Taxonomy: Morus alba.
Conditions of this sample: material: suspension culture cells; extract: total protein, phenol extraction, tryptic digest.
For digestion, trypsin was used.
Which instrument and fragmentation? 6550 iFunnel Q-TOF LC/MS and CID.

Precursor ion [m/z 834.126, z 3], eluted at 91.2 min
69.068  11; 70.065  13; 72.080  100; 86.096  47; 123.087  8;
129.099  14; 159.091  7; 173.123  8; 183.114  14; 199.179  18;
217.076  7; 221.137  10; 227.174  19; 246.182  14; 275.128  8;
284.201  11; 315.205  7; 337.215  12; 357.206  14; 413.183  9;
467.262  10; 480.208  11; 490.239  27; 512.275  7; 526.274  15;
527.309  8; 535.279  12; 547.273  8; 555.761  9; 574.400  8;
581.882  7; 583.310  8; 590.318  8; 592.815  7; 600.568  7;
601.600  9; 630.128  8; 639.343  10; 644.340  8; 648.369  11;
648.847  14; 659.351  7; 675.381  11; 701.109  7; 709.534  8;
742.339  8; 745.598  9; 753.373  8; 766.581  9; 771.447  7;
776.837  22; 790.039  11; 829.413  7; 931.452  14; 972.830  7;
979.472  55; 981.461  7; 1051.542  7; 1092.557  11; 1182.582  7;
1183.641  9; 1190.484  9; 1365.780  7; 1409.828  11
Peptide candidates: {"LIPATLK[Carbamyl]EGETVLLPEYGGTEVK": 0.35}
Precursor neutral mass: 2499.356 Da
Annotated peaks:
- immonium P, 70.07
- immonium V, 72.08
- immonium L/I, 86.10
- a2, 199.18
- b2, 227.17
- y2, 246.18
- y3-H2O, 357.21
- y9++, 490.24
- y6, 590.32
- y12-NH3++, 644.34
- b12++, 648.37
- y7, 753.37
- y9, 979.47
- y10, 1092.56